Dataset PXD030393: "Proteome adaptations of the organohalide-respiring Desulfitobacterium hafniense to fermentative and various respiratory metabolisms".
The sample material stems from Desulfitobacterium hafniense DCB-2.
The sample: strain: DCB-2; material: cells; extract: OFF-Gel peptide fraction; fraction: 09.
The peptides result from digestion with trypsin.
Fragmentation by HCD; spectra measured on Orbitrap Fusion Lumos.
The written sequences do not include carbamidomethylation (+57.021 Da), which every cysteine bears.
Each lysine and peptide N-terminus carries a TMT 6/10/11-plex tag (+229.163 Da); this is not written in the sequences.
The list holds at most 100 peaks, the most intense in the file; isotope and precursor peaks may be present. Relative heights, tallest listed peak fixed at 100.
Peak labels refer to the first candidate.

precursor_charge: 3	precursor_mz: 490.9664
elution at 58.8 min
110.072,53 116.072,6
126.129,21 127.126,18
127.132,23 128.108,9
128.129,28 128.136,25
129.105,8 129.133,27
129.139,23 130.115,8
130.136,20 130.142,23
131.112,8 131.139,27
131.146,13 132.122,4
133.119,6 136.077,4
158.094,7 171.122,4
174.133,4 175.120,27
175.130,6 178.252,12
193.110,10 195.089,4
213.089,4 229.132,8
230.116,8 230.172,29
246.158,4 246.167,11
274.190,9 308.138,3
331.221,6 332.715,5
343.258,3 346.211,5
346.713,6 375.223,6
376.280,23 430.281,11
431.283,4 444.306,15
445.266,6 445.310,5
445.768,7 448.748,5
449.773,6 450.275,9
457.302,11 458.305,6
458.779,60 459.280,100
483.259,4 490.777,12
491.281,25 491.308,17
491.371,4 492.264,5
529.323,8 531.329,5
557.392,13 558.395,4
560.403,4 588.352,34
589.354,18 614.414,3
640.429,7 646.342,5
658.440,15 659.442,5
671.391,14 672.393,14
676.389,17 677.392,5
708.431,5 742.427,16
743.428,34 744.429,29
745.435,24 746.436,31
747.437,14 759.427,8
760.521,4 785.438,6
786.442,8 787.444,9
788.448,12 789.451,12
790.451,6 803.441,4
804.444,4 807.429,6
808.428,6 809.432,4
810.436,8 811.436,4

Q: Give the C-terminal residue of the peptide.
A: It is lysine (K).

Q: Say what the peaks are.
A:
376.280 y1 +K
246.158 y2 2+ +D
676.389 y4 +GQ
331.221 b1 +T
444.306 b2 +L
557.392 b3 +I
658.440 b4 +T
448.748 y6-H2O 2+
640.429 b4-H2O
110.072 immonium H
230.172 cleaved tag
126.129 reporter ion
127.126 reporter ion
127.132 reporter ion
128.129 reporter ion
128.136 reporter ion
129.133 reporter ion
129.139 reporter ion
130.136 reporter ion
130.142 reporter ion
131.139 reporter ion
131.146 reporter ion
445.310 b2 isotope
558.395 b3 isotope
659.442 b4 isotope
677.392 y4 isotope

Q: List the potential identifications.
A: TLITHGQDK
How sure: confident

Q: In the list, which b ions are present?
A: b1, b2, b3 and b4.